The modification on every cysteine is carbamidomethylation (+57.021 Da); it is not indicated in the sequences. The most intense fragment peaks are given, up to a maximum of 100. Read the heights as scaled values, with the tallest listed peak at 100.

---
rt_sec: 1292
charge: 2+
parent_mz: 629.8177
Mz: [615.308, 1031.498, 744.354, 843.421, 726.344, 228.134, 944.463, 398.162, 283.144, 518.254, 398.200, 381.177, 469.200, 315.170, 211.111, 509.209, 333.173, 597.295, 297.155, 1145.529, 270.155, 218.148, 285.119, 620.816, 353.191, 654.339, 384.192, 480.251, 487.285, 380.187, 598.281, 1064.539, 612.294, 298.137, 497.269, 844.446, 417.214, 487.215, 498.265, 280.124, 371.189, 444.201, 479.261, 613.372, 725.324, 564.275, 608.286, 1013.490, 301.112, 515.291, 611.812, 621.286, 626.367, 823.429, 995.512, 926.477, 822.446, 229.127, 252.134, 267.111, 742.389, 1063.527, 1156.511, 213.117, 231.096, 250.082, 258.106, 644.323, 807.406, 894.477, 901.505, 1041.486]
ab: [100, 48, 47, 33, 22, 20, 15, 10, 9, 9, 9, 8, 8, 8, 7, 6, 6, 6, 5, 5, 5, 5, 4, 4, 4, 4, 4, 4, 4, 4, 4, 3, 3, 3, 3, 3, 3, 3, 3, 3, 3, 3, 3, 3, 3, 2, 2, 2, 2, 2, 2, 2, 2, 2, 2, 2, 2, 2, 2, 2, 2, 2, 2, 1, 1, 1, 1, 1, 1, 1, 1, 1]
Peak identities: 218.148 y2 +AK; 333.173 y3 +D; 518.254 y5 +GQ; 615.308 y6 +P; 744.354 y7 +E; 843.421 y8 +V; 944.463 y9 +T; 1031.498 y10 +S; 1145.529 y11 +N; 228.134 b2 +LN; 315.170 b3 +S; 515.291 b5 +TV; 644.323 b6 +E; 1041.486 b10; 444.201 y4-NH3; 597.295 y6-H2O; 598.281 y6-NH3; 726.344 y7-H2O; 1013.490 y10-H2O; 564.275 y11-H2O²⁺; 211.111 b2-NH3; 297.155 b3-H2O; 298.137 b3-NH3; 398.200 b4-H2O; 497.269 b5-H2O; 498.265 b5-NH3; 487.285 a5; 620.816 precursor-H2O²⁺; 301.112 GQD internal; 469.200 PGQDA internal
Best match: LNSTVEPGQDAK (prob. 0.99)
Modifications: none | Formula: C52H87N15O21 | Theoretical neutral mass: 1257.6201 Da | Mass error: +0.6 ppm | Backbone bonds with an ion: 9 of 11 | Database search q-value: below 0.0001 | Measured neutral mass: 1257.621 Da | Order taken from the database: G8-Q9, A11-K12

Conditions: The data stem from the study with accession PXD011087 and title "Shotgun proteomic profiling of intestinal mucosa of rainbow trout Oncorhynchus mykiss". Organism of origin: Oncorhynchus mykiss. Conditions of this sample: material: posterior intestinal mucosa; treatment: Yersinia ruckeri biotype 1 (CSF007-82) bath exposure; time: 3 days post exposure; extract: FASP tryptic digest. Peptides were produced with trypsin as the protease. The experiment used TripleTOF 5600 as its mass spectrometer.